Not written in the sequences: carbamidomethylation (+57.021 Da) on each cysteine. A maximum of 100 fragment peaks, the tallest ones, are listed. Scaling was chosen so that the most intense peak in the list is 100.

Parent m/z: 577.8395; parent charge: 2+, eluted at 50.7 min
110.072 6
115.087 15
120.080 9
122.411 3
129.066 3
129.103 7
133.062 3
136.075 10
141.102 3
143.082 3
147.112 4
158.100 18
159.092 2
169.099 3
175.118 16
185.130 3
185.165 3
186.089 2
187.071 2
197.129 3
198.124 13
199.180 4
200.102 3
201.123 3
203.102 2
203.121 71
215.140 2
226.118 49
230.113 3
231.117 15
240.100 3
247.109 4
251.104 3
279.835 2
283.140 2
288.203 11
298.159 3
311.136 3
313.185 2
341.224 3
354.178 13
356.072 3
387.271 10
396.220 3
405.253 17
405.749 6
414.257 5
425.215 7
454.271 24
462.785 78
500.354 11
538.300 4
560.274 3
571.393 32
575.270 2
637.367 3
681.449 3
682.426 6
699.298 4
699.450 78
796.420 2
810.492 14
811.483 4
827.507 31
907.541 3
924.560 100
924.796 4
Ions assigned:
y1+ 175.12
y2+ 288.20
y3+ 387.27
y4+ 500.35
y5+ 571.39
y6+ 699.45
y7+ 827.51
y7++ 414.26
y8+ 924.56
y8++ 462.79
b2+ 231.12
y6-NH3+ 682.43
y8-NH3+ 907.54
y8-NH3++ 454.27
a2+ 203.12
int(AL) 185.13
int(VP) 197.13
int(PQ-CO) 198.12
int(QA) 200.10
int(PQ) 226.12
int(QAL) 313.19
int(PQQ) 354.18
int(PQQA) 425.22
int(PQQAL) 538.30
int(PQQALV) 637.37
Best hit: MVPQQALVIR
Confidence: high
Chemical formula: C51H91N15O13S | Share of listed intensity explained: 75% | Cleavage: one end was not made by the enzyme

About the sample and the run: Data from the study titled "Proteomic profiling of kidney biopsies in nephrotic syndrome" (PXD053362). Sample species: Homo sapiens. Experimental condition: material: laser-microdissected kidney biopsy tissue (FFPE); clinical group: idiopathic nephrotic syndrome. The enzyme used for digestion was trypsin. Precursors were fragmented using HCD; instrument: Orbitrap Exploris 480.